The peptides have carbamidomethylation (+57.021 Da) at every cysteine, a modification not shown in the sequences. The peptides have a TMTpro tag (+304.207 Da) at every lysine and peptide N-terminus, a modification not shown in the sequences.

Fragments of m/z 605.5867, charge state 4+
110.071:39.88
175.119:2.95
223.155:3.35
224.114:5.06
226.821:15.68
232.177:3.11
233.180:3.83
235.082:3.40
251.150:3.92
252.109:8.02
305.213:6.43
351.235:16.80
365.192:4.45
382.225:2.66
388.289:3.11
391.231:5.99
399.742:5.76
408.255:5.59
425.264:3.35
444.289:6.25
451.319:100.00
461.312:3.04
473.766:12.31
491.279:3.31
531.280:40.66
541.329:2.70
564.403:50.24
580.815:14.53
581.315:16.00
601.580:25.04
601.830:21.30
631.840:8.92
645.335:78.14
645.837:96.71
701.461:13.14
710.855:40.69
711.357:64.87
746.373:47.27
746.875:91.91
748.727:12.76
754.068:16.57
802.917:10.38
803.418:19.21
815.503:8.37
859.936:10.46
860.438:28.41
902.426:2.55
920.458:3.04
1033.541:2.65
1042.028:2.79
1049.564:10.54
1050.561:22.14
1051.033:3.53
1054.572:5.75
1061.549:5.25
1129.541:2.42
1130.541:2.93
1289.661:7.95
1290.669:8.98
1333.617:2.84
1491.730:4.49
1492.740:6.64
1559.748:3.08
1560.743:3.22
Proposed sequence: RPVSSDDVEMAINHIK 85%; else RPVSSDDVEMALNHIK 15%
These differ only by I and L, which have the same mass.
Modifications: only the fixed ones | Chemical formula: C92[13C]14H177N25[15N]4O32S | Theoretical neutral mass: 2418.3186 Da | Error: -0.4 ppm | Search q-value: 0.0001 | Observed mass: 2418.318 Da | Order taken from the database: P2-D6
Fragment annotation for the leading candidate: 451.319 = y(1), 645.837 = b(9)²⁺ M+1, 645.335 = b(9)²⁺, 711.357 = b(10)²⁺ M+1, 564.403 = y(2), 746.373 = b(11)²⁺, 710.855 = b(10)²⁺, 531.280 = b(7)²⁺, 110.071 = Imm-H, 803.418 = b(12)²⁺ M+1, 351.235 = y(3)²⁺, 581.315 = b(8)²⁺ M+1, 580.815 = b(8)²⁺, 701.461 = y(3), 473.766 = b(6)²⁺, 859.936 = b(13)²⁺, 802.917 = b(12)²⁺, 1290.669 = b(9) M+1, 815.503 = y(4), 252.109 = NH internal, 1289.661 = b(9), 1492.740 = b(11) M+1, 305.213 = tag ion, 399.742 = y(4)-NH3²⁺, 408.255 = y(4)²⁺, 1061.549 = b(7), 224.114 = NH-CO internal, 1491.730 = b(11), 365.192 = INH internal, 251.150 = HI internal, 223.155 = HI-CO internal, 461.312 = b(1)

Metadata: Proteins were proteolysed with trypsin. Analysis was carried out on Orbitrap Fusion Lumos.